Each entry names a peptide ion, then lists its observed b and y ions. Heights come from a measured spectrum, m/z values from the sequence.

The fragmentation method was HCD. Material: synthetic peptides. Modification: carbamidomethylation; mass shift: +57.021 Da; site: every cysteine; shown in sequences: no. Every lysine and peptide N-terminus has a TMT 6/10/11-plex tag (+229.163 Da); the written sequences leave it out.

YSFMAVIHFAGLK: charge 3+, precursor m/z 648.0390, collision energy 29
376.276(220) y1
382.747(10) y5²⁺
393.234(20) b1
451.276(569) y6²⁺
489.360(90) y2
507.819(130) y7²⁺
546.381(539) y3
557.353(40) y8²⁺
589.815(999) b8²⁺
617.418(789) y4
627.334(20) b3
663.349(749) b9²⁺
698.868(529) b10²⁺
727.379(140) b11²⁺
758.374(30) b4
764.487(519) y5
783.921(90) b12²⁺
829.412(130) b5
901.546(140) y6
928.480(230) b6
1014.630(20) y7
1041.564(310) b7

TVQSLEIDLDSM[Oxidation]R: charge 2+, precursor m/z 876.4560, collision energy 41
175.119(639) y1
331.218(999) b1
409.186(115) y3
430.286(557) b2
558.345(622) b3
637.297(33) y5
645.377(590) b4
758.461(328) b5
887.504(622) b6
1000.588(115) b7
1115.615(328) b8
1228.699(33) b9
1343.726(82) b10

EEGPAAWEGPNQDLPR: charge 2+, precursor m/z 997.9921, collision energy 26
175.119(80) y1
272.172(260) y2
359.213(320) b1
385.256(999) y3
488.255(519) b2
500.283(60) y4
545.277(250) b3
628.341(40) y5
642.330(20) b4
713.367(220) b5
725.857(10) y13²⁺
754.368(20) y14²⁺
784.404(390) b6
839.437(100) y7
896.458(699) y8
970.483(260) b7
1025.501(200) y9
1099.526(589) b8
1156.547(110) b9
1211.580(240) y10
1282.617(120) y11
1353.655(20) y12
1367.643(30) b11
1450.707(140) y13
1495.702(30) b12
1507.729(270) y14
1610.728(350) b13
1636.771(100) y15
1723.812(70) b14

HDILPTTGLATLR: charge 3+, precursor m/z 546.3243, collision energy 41
175.119(130) y1
184.118(40) b1²⁺
241.632(160) b2²⁺
288.203(20) y2
298.174(50) b3²⁺
354.716(10) b4²⁺
367.229(140) b1
389.251(40) y3
460.288(100) y4
482.256(999) b2
573.372(50) y5
595.340(380) b3
630.393(120) y6
708.424(140) b4
731.441(140) y7
832.489(100) y8
929.541(120) y9

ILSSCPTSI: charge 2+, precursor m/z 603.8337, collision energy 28
132.102(40) y1
219.134(310) y2
343.254(929) b1
417.234(320) y4
456.338(60) b2
543.370(70) b3
630.402(160) b4
790.433(999) b5
988.534(200) b7
1075.566(20) b8

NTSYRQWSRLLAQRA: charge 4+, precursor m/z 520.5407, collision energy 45
246.156(70) y2
344.213(370) b1
374.215(370) y3
414.264(40) y7²⁺
426.232(260) b5²⁺
445.252(999) y4
457.780(70) y8²⁺
470.248(190) b9³⁺
490.262(190) b6²⁺
507.942(70) b10³⁺
532.293(470) b3
545.634(60) y13³⁺
550.820(120) y9²⁺
558.336(400) y5
569.316(240) b12³⁺
579.317(240) y14³⁺
583.301(100) b7²⁺
612.002(180) b13³⁺
614.849(170) y10²⁺
626.817(150) b8²⁺
671.420(240) y6
695.356(90) b4
761.410(40) b10²⁺
774.431(60) y12²⁺